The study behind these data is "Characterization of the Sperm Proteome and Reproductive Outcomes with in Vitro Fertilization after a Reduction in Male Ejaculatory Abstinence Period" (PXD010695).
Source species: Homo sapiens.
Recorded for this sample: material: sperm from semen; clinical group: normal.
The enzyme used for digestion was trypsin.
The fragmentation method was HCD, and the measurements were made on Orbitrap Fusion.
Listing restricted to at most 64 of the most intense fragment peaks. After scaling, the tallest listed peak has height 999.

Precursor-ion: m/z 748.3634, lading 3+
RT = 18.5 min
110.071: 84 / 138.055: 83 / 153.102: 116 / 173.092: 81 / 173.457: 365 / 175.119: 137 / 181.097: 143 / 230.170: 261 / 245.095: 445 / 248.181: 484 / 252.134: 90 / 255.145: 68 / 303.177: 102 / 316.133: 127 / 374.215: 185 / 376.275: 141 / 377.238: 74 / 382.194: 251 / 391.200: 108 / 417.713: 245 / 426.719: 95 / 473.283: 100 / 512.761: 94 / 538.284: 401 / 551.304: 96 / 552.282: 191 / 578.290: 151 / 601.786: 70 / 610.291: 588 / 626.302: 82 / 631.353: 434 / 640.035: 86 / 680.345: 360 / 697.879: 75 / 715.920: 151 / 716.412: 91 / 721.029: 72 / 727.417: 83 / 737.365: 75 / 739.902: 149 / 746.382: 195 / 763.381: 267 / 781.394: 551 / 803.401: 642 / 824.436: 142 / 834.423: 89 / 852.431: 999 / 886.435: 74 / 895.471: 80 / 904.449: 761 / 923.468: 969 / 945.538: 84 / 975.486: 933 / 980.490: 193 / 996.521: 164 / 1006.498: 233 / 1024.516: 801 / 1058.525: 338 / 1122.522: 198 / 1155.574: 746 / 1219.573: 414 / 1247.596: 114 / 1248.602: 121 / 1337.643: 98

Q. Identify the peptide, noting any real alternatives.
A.
#1 [+229.1629]-FSSETAATPM[+15.9949]ATGDSAVAQR	99%

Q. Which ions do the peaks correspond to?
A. 173.092: internal TA; 175.119: y1+; 230.170: cleaved tag; 245.095: internal PM[+15.9949]; 303.177: y2+; 316.133: internal PM[+15.9949]A; 374.215: y3+; 377.238: b1+; 473.283: y4+; 551.304: b3+; 578.290: y12-CH4SO++; 610.291: y12++; 631.353: y6+; 680.345: b4+; 746.382: y7+; 763.381: b5-H2O+; 781.394: b5+; 803.401: y8+; 824.436: a6+; 834.423: b6-H2O+; 852.431: b6+; 886.435: y9-H2O+; 895.471: a7+; 904.449: y9+; 923.468: b7+; 975.486: y10+; 996.521: a8+; 1006.498: b8-H2O+; 1024.516: b8+; 1058.525: y11-CH4SO+; 1122.522: y11+; 1155.574: y12-CH4SO+; 1219.573: y12+

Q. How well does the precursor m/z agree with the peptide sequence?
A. From the calculated m/z, 748.3652, an error of -2.4 ppm follows.

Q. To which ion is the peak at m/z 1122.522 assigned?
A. The ion y11+ gives the peak at m/z 1122.522; it corresponds to the last 11 residues (MATGDSAVAQR), charge 1+.